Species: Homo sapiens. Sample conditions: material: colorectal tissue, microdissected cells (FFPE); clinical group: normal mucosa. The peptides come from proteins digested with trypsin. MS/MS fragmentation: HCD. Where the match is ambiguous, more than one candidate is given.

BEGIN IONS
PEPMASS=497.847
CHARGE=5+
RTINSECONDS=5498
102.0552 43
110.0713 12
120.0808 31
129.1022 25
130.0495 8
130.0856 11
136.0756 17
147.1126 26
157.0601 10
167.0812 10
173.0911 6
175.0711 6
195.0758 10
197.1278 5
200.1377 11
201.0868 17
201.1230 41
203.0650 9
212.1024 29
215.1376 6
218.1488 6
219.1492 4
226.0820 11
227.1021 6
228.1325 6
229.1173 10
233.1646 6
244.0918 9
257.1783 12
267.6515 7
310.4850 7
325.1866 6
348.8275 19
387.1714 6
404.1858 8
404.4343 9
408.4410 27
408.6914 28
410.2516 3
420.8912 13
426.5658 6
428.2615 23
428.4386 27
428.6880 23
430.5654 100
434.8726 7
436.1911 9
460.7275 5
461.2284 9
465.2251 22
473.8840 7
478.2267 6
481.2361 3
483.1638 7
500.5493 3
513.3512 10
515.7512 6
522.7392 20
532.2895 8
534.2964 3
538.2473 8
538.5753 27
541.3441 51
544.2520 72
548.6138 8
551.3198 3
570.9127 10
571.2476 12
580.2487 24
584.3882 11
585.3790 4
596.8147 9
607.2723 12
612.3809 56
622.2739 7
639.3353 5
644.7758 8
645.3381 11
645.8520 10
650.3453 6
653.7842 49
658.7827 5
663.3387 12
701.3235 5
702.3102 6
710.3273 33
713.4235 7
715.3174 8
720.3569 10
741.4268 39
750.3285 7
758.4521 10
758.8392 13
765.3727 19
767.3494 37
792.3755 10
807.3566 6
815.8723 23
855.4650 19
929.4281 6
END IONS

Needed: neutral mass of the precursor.
2484.199 Da, i.e. (m/z − 1.00728) × 5.

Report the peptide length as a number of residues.
It contains 22 residues.

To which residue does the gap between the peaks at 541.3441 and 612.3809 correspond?
With a residue mass of 71.0371, alanine (A) matches the gap of 71.0368.

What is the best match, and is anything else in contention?
VRATLAENPNLFDDHEEGRSSK [99%]

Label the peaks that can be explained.
immonium E (102.0552), immonium H (110.0713), b(2)-17(2+) (120.0808), y(1)-18 (129.1022), y(1)-17 (130.0856), y(1) (147.1126), SS-18 internal (157.0601), AT internal (173.0911), SS internal (175.0711), TL-18 internal (197.1278), NL-28 internal (200.1377), AE internal (201.0868), NP internal (212.1024), TL internal (215.1376), EN-18 internal (226.0820), NL internal (228.1325), EN internal (244.0918), y(5)(2+) (267.6515), y(8)(3+) (310.4850), PNL internal (325.1866), y(9)(3+) (348.8275), y(10)(3+) (387.1714), b(4)-18 (410.2516), b(4) (428.2615), y(11)(3+) (436.1911), y(8)(2+) (465.2251), y(12)(3+) (473.8840), a(5) (513.3512), y(9)(2+) (522.7392), y(5) (534.2964), b(5) (541.3441), y(14)(3+) (544.2520), y(10)-18(2+) (571.2476), y(10)(2+) (580.2487), a(6) (584.3882), b(6) (612.3809), y(11)-18(2+) (644.7758), y(6)-18 (645.3381), y(11)(2+) (653.7842), y(6) (663.3387), y(12)-18(2+) (701.3235), PNLFDD internal (702.3102), y(12)(2+) (710.3273), a(7) (713.4235), b(7) (741.4268), y(13)-17(2+) (758.8392), y(13)(2+) (767.3494), y(7) (792.3755), y(14)-17(2+) (807.3566), y(14)(2+) (815.8723), b(8) (855.4650), y(8) (929.4281)